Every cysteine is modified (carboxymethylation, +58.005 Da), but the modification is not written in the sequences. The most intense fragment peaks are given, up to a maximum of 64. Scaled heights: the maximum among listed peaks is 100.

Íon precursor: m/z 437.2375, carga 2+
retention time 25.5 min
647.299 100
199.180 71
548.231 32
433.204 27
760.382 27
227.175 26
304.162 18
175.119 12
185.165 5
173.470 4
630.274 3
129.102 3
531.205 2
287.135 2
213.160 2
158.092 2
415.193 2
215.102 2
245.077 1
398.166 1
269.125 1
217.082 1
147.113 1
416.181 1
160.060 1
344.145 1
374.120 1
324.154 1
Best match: ILVDEER 0.99
PTMs: none
Mass error: +0.1 ppm
Bonds covered: 6 of 6
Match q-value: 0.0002
Order not fixed by the main ion series: none
Explained peaks:
647.299,y5
199.180,a2
548.231,y4
433.204,y3
760.382,y6
227.175,b2
304.162,y2
175.119,y1
185.165,internal LV-CO
630.274,y5-NH3
531.205,y4-NH3
287.135,y2-NH3
213.160,internal LV
158.092,y1-NH3
415.193,y3-H2O
215.102,internal VD
245.077,internal DE
217.082,internal DE-CO
416.181,y3-NH3
344.145,internal VDE
374.120,internal DEE
324.154,y5²⁺

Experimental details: The sample was sourced from Sus scrofa. Conditions of this sample: material: vocal fold; treatment: native (not decellularized). Digestion enzyme: trypsin. The measurements were made on Orbitrap Fusion.